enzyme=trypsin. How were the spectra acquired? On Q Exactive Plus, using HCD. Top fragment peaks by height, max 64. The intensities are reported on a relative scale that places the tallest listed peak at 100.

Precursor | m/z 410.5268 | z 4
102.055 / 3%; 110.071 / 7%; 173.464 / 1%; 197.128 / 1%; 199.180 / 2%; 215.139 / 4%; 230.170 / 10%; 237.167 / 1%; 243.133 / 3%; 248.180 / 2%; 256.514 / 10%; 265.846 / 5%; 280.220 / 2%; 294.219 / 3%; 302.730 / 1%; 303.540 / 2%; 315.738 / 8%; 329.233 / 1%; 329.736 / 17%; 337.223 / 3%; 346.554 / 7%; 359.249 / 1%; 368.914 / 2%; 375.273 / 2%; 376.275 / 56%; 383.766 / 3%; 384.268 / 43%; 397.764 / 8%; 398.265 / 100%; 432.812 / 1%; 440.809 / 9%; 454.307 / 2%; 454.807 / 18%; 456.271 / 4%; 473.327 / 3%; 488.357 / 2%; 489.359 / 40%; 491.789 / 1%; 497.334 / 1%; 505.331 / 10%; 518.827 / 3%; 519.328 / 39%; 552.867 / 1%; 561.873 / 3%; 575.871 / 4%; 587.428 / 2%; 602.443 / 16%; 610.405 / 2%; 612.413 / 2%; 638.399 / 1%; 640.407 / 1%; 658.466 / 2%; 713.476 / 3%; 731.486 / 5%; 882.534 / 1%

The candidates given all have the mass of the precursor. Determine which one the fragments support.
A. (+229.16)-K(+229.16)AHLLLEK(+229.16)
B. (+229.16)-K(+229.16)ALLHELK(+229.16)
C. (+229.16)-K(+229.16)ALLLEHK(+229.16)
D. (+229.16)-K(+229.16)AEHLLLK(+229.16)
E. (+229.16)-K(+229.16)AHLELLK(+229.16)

Answer: E
b and y ions matched to peaks: 10 for A, 7 for B, 5 for C, 10 for D and 15 for E.

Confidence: firm
Ions assigned:
ion	m/z
y_1	376.28
y_2	489.36
y_3	602.44
y_4	731.49
b_1	587.43
b_1²⁺	294.22
b_2	658.47
b_2²⁺	329.74
b_3²⁺	398.27
b_3³⁺	265.85
b_4²⁺	454.81
b_4³⁺	303.54
b_5²⁺	519.33
b_5³⁺	346.55
b_6²⁺	575.87
y_1-NH3	359.25
y_4-H2O	713.48
int(LE-CO)	215.14
int(LE)	243.13
imm(E)	102.06
imm(H)	110.07
whole tag	230.17